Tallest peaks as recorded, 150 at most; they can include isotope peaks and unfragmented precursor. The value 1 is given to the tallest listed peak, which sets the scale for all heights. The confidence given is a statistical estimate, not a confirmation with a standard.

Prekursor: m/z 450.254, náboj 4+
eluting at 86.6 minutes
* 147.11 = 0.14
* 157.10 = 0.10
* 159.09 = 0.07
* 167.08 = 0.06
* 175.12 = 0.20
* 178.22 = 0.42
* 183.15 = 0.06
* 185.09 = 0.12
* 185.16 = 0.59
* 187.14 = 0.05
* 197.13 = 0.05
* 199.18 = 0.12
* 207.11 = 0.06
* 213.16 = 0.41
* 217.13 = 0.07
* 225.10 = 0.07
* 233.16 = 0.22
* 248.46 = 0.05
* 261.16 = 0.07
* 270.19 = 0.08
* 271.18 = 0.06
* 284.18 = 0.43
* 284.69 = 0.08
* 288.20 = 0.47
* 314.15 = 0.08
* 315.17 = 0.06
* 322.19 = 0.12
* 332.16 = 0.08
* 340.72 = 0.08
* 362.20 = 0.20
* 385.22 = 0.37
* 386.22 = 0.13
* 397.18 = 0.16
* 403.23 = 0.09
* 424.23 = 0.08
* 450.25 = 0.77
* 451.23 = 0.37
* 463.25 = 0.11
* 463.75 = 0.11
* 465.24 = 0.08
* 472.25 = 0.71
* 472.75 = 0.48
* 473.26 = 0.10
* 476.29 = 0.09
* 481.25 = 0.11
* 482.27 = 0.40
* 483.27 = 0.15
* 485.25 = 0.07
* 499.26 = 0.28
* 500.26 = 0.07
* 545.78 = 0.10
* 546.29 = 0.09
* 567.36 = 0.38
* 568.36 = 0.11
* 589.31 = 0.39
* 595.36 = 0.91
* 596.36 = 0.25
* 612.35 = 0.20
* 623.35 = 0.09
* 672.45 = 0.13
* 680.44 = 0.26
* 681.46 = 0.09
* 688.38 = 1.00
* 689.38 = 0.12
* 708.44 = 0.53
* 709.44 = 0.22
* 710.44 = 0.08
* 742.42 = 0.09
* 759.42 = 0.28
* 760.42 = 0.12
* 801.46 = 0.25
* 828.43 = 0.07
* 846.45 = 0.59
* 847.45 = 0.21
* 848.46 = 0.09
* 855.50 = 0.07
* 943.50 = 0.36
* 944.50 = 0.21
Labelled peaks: {"595.36": "b5+", "472.25": "y8++", "846.45": "y7+", "708.44": "b6+", "472.75": "y8++ isotope", "482.27": "b4+", "567.36": "a5+", "385.22": "b3+", "943.50": "y8+", "759.42": "y6+", "499.26": "y4+", "680.44": "a6+", "596.36": "b5+ isotope", "709.44": "b6+ isotope", "233.16": "internal-LF-CO", "944.50": "y8+ isotope", "847.45": "y7+ isotope", "362.20": "y3+", "612.35": "y5+", "483.27": "b4+ isotope", "147.11": "y1+", "386.22": "b3+ isotope", "760.42": "y6+ isotope", "185.09": "internal-PS", "568.36": "a5+ isotope", "481.25": "y4-H2O+", "463.25": "y8-H2O++", "463.75": "y8-H2O++ isotope", "157.10": "internal-PS-CO", "473.26": "y8++ 2nd isotope", "545.78": "y9++", "848.46": "y7+ 2nd isotope", "270.19": "b2+", "314.15": "internal-FPS-H2O", "465.24": "b4-NH3+", "710.44": "b6+ 2nd isotope", "332.16": "internal-FPS", "828.43": "y7-H2O+", "261.16": "internal-LF", "855.50": "b7+", "485.25": "internal-SFIH", "225.10": "internal-HS", "167.08": "internal-PS-H2O", "315.17": "y8+++"}
Suggested sequence: IRDPILFPSFIHSQK
Chance of being right: 99%
Next best: none close
Modifications: none; Molecular formula: C85H132N22O21; Protein: Catalase (CAT, P04040); Position in protein: 155-169; Neutral mass: 1796.987 Da

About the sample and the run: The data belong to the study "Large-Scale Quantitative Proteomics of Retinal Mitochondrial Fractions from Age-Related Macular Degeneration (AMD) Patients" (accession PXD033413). The sample under study is from Homo sapiens. Conditions of this sample: material: retinal pigment epithelium, organelle-enriched fraction; clinical group: early AMD (Minnesota Grading System stage 2). The peptides result from digestion with trypsin. Analysis was carried out on Orbitrap Fusion Lumos.